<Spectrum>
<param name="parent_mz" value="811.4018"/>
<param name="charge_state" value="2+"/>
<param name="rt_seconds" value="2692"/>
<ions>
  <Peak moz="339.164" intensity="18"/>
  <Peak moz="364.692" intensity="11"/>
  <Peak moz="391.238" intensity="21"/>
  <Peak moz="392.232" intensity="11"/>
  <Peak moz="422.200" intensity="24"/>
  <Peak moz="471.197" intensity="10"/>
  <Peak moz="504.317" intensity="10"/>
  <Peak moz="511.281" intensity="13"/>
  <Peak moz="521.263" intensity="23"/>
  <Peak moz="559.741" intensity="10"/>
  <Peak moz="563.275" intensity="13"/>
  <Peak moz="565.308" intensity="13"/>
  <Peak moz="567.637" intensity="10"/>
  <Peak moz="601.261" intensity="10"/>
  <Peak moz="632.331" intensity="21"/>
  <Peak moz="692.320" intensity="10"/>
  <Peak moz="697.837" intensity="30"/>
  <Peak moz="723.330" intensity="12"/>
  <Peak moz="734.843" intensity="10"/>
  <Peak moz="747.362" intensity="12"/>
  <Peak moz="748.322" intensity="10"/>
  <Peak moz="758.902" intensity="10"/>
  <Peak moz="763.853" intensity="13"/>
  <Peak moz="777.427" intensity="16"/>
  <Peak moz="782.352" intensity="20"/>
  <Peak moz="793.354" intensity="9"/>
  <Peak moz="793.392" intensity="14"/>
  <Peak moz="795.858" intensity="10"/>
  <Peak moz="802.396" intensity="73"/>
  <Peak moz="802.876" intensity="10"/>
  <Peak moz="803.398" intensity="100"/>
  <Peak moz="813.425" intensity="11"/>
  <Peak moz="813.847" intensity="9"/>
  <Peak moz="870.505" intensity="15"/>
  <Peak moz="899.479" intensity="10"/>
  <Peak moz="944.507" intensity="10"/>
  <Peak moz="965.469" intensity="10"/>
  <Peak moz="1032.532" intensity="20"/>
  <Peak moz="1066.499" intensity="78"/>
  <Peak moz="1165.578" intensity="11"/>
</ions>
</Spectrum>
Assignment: QVQTVC[Carbamidomethyl]EC[Carbamidomethyl]ILIMK
Estimated probability: 99%
PTMs: carbamidomethylation on C6 and carbamidomethylation on C8 | Molecular formula: C68H120N18O21S3 | Calculated monoisotopic mass: 1620.8038 Da | Backbone bonds with an ion: 7 of 12 | Precursor neutral mass: 1620.789 Da | Stretches of unproven order: Q3-T4, C6-E7, C8-I9, I11-K13
Peak identities:
339.16 → b3-NH3
391.24 → y3
504.32 → y4
697.84 → y11 2+
747.36 → y12 2+
777.43 → y6
802.40 → precursor-H2O 2+
802.88 → precursor-NH3 2+
1066.50 → y8
1165.58 → y9

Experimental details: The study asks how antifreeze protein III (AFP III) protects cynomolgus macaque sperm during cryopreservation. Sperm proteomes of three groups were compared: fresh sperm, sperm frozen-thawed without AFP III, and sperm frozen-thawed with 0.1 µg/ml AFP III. Sample details: organism: Macaca fascicularis; material: sperm. Proteolysis: trypsin. Data acquired on timsTOF Pro.